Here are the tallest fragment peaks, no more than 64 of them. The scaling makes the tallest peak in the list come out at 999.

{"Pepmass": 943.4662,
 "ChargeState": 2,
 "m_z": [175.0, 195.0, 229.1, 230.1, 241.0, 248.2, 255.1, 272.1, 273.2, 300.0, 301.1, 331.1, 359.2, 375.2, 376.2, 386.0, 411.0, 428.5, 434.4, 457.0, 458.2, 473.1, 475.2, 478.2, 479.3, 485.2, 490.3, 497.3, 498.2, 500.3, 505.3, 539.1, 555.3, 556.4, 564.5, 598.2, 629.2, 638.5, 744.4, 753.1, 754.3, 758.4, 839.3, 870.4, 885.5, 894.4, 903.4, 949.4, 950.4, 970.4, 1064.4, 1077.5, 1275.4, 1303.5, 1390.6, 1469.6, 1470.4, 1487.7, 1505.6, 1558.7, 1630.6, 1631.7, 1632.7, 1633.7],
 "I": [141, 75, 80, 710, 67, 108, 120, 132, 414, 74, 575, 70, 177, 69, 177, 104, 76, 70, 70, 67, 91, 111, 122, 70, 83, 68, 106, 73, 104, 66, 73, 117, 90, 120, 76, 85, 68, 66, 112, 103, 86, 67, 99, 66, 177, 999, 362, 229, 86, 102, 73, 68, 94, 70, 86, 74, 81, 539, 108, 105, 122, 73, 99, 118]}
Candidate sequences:
1) [TMT6plex]-APSAS[Phospho]VDSSLYNLPR | near certain, 98%
Molecular formula: C76[13C]4H130N20[15N]O29P
Precursor error: -0.4 ppm
Share of listed intensity explained: 45%
Protein match: GRB2-associated-binding protein 1 (GAB1, Q13480)
Residues: 249-263
Measured neutral mass: 1884.918 Da
Stretches of unproven order: P2-S3, S5-V6, S8-L13
Fragment assignments:
* 175.0 = y1
* 255.1 = y2-NH3
* 272.1 = y2
* 273.2 = a1
* 301.1 = b1
* 457.0 = a3
* 475.2 = y8²⁺
* 485.2 = b3
* 556.4 = b4
* 744.4 = y14-H3PO4²⁺
* 758.4 = y6-NH3
* 839.3 = b7-H3PO4
* 894.4 = p-H3PO4²⁺
* 949.4 = y8
* 950.4 = y8 M+1
* 1064.4 = y9
* 1303.5 = y12-H3PO4
* 1390.6 = y13-H3PO4
* 1487.7 = y14-H3PO4

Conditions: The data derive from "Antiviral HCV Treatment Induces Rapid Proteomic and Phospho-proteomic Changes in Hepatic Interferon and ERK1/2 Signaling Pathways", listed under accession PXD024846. Biological source: Homo sapiens. Experimental condition: material: liver biopsy; clinical group: chronic hepatitis C virus infection; treatment: before and after direct-acting antiviral therapy mixed in TMT plex. Mass spectrometer used: Orbitrap Fusion. Low-resolution MS/MS; allow 0.5 m/z on fragment masses.